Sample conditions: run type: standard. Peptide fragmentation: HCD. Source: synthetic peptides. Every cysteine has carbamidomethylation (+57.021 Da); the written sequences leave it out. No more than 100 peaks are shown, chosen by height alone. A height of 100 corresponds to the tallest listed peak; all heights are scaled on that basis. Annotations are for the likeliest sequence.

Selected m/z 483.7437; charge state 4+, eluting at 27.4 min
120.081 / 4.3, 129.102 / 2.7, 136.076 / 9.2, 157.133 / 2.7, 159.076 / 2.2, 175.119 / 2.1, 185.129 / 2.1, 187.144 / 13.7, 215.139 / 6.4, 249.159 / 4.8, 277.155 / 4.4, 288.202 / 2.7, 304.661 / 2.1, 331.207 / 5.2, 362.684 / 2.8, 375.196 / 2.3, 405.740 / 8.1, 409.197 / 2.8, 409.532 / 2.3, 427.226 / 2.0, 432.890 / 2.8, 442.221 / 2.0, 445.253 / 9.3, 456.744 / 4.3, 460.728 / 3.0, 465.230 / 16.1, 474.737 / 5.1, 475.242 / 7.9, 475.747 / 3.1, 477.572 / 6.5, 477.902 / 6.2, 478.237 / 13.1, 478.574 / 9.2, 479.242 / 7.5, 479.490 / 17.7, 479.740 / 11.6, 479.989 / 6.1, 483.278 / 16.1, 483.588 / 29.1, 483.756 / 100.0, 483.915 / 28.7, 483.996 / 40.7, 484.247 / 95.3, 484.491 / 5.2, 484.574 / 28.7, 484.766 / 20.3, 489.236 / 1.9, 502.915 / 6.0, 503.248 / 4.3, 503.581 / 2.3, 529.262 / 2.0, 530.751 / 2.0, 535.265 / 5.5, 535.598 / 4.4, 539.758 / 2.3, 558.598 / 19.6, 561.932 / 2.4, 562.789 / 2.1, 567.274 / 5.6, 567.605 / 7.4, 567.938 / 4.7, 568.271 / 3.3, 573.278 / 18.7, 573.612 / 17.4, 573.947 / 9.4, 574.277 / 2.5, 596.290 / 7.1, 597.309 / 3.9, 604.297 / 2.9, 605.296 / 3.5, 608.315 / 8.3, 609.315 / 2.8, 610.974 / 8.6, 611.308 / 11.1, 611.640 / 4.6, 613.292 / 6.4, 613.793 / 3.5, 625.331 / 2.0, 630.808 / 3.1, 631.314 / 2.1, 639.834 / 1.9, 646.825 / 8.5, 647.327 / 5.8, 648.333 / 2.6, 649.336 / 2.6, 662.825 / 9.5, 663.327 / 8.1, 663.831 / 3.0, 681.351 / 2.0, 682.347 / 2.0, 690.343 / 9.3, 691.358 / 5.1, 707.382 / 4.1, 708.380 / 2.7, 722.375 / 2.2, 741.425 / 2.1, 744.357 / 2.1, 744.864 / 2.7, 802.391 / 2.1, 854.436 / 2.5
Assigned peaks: 175.119 y1 +R; 331.207 y3 +GV; 445.253 y4 +N; 608.315 y5 +Y; 304.661 y5++; 707.382 y6 +V; 502.915 y12+++; 802.391 y13++ +P; 535.265 y13+++; 573.278 y14+++ +N; 610.974 y15+++ +L; 215.139 b2 +TL; 489.236 b8++; 539.758 b9++ +T; 613.292 b10++ +F; 409.197 b10+++; 662.825 b11++ +V; 442.221 b11+++; 744.357 b12++ +Y; 744.864 y12-H2O++; 530.751 b9-H2O++; 187.144 a2; 479.490 precursor-NH3++++; 120.081 Imm-F; 136.076 Imm-Y; 409.532 b10+++ 13C; 479.740 precursor-NH3++++ 13C; 479.989 precursor-NH3++++ 13C2; 503.248 y12+++ 13C; 503.581 y12+++ 13C2; 535.598 y13+++ 13C; 573.612 y14+++ 13C; 573.947 y14+++ 13C2; 574.277 y14+++ 13C3; 609.315 y5 13C; 611.308 y15+++ 13C; 611.640 y15+++ 13C2; 613.793 b10++ 13C; 663.327 b11++ 13C; 663.831 b11++ 13C2; 708.380 y6 13C
Call: TLNPHYNHTFVYNGVR (prob. 99%)
PTMs: none; Precursor error: +1.0 ppm; Neutral mass: 1930.946 Da; Stretches of unproven order: H5-H8, G14-V15